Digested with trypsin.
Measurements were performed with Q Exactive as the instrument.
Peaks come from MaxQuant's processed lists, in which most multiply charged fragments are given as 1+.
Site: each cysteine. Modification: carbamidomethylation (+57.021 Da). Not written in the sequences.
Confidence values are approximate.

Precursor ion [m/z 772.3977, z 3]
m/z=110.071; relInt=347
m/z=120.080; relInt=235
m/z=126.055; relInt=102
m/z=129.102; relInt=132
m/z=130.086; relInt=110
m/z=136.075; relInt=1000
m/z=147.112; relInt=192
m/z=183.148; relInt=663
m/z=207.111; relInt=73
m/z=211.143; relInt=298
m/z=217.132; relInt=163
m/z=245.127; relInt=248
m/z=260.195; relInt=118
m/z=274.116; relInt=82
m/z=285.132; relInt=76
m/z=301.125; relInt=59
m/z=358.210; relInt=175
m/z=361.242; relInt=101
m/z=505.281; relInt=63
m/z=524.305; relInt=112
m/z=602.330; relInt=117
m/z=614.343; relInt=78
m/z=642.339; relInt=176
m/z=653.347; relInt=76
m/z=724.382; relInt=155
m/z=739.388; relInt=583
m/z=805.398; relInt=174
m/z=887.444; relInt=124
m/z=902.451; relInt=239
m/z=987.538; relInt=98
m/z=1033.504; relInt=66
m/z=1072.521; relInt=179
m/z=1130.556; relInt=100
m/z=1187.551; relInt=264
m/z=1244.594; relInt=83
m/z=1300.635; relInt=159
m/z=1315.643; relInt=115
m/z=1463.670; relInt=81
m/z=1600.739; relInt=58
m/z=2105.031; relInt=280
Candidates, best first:
- LPPFLFHYIDGGAYAEYTLK (99%)
Modifications: none | Chemical formula: C114H159N23O29 | Calculated monoisotopic mass: 2314.1674 Da | Backbone bonds with an ion: 11 of 19 | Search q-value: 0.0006 | Measured neutral mass: 2314.171 Da
Fragment annotation:
mz,ion
136.075,Y immonium
183.148,a2
739.388,int PPFLFH
110.071,H immonium
211.143,b2
2105.031,y18
1187.551,y11
245.127,int PF
120.080,F immonium
147.112,y1
1072.521,y10
642.339,int PFLFH
358.210,int PFL
805.398,int PFLFHY
217.132,int PF-CO
1300.635,y12
724.382,y6
129.102,y1-H2O
887.444,y7
260.195,y2
602.330,int PPFLF
524.305,y4
130.086,y1-NH3
361.242,y3
653.347,y5
285.132,int FH
505.281,int PFLF